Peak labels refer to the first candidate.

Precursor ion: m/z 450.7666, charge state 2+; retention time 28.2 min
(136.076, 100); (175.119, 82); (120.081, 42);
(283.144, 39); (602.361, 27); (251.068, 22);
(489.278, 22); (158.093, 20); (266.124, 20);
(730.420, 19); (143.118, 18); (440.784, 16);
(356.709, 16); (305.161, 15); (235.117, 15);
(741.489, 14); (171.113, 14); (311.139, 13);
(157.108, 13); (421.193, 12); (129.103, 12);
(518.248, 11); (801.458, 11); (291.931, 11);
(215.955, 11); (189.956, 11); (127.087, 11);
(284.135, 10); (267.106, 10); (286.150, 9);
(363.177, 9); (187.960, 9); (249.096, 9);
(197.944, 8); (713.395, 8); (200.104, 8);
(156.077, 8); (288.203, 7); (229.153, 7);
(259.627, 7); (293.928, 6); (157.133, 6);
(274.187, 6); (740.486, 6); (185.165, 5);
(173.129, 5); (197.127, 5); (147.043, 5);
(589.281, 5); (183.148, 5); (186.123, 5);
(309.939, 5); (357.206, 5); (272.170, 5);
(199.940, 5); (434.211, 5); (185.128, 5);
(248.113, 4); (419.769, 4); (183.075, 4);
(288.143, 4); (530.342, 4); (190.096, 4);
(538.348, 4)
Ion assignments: 143.12 (a2+) | 157.11 (y1-H2O+) | 158.09 (y1-NH3+) | 171.11 (b2+) | 175.12 (y1+) | 274.19 (y2+) | 356.71 (y6-H2O++) | 489.28 (y4+) | 602.36 (y5+) | 713.40 (y6-NH3+) | 730.42 (y6+) | 801.46 (y7+)
Likeliest peptide: VAQLTNVR
Est. probability: 99%
Mods: none
Formula: C38H69N13O12
Precursor error: -0.2 ppm
Intensity explained: 30%
Taxon: Salpingoeca rosetta
Precursor neutral mass: 899.519 Da

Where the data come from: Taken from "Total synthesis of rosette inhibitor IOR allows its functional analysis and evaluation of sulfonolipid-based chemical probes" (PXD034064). Enzymatic digestion was performed using trypsin.